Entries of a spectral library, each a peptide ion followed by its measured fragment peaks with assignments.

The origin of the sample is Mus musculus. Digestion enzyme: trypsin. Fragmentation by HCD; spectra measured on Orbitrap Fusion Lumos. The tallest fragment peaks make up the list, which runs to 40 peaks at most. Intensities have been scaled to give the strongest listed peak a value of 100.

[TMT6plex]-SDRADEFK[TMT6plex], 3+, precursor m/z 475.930
120.08=27 [Imm-F]
230.17=59 [cleaved tag]
294.67=23 [b3++]
317.20=10 [b1]
339.19=10
351.71=27
376.28=84 [y1]
387.70=100 [b5++]
432.23=38 [b2]
438.23=13
449.26=16
452.22=18 [b6++]
497.78=22 [y6++]
507.27=10
523.34=72 [y2]
534.76=38
543.31=9
546.31=10
571.30=40 [b3-NH3]
598.81=27
619.28=9
625.82=12
626.32=13
627.32=23
634.33=46
634.38=20 [y3-H2O]
634.83=52
635.83=68
636.33=72
642.34=23 [b4-NH3]
652.39=61 [y3]
757.37=50 [b5-NH3]
767.41=22 [y4]
774.39=11 [b5]
838.45=17 [y5]
886.41=19 [b6-NH3]
1109.52=21
1111.52=16
1115.54=31
1117.54=25
Estimated probability: 99%

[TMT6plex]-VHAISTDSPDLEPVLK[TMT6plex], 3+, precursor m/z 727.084
169.13=15 [internal-PV-CO]
178.20=15
185.09=7 [internal-SP]
197.13=8 [internal-PV]
213.09=20 [internal-PD]
230.17=27 [cleaved tag]
269.17=8 [b3++]
300.12=8 [internal-DSP]
311.72=5
325.71=5 [b4++]
326.17=8 [internal-PDL]
329.24=11 [b1]
343.24=5 [y4++]
360.22=6 [b5-H2O++]
369.23=8 [b5++]
376.28=48 [y1]
466.30=23 [b2]
477.27=17 [b7++]
489.36=56 [y2]
490.32=8
504.33=5
511.78=8 [b8-H2O++]
520.78=12 [b8++]
537.33=37 [b3]
562.34=7
588.43=19 [y3]
617.82=6 [b10-H2O++]
626.82=19 [b10++]
650.42=38 [b4]
685.48=100 [y4]
732.45=7
737.45=11 [b5]
796.51=6 [y5-H2O]
814.52=10 [y5]
883.97=5
902.48=5
953.52=33 [b7]
1022.55=11 [b8-H2O]
1040.56=14 [b8]
1252.64=15 [b10]
Estimated probability: 99%